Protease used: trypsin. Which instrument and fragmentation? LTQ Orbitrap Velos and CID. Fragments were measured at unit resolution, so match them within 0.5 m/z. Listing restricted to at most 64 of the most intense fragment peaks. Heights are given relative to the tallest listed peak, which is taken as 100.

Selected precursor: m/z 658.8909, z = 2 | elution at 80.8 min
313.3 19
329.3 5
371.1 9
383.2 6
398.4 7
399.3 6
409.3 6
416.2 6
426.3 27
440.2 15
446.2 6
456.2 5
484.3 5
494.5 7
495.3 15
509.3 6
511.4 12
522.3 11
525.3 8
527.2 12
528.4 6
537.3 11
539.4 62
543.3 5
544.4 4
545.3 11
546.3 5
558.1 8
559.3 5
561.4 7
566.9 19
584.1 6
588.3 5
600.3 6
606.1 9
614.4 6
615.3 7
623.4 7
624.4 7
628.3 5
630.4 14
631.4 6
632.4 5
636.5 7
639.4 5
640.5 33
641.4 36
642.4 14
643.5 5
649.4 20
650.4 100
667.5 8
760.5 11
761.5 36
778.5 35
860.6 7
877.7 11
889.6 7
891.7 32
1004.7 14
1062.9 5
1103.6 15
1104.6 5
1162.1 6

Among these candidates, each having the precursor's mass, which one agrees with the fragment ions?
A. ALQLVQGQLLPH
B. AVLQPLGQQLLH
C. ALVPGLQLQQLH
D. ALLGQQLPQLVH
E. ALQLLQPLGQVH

ALQLLQPLGQVH, listed as E. Totals of matched b and y ions: 9 for A, 3 for B, 5 for C, 4 for D and 16 for E.

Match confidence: confident, 99%
Marked peaks: b3 (313.3), y3 (383.2), a4 (398.4), b4-NH3 (409.3), b4 (426.3), y4 (440.2), a5 (511.4), b5-NH3 (522.3), b5 (539.4), y10++ (566.9), y11++ (623.4), b6-H2O (649.4), y6 (650.4), b6 (667.5), y7-H2O (760.5), y7-NH3 (761.5), y7 (778.5), b8-NH3 (860.6), b8 (877.7), y8 (891.7), y9 (1004.7)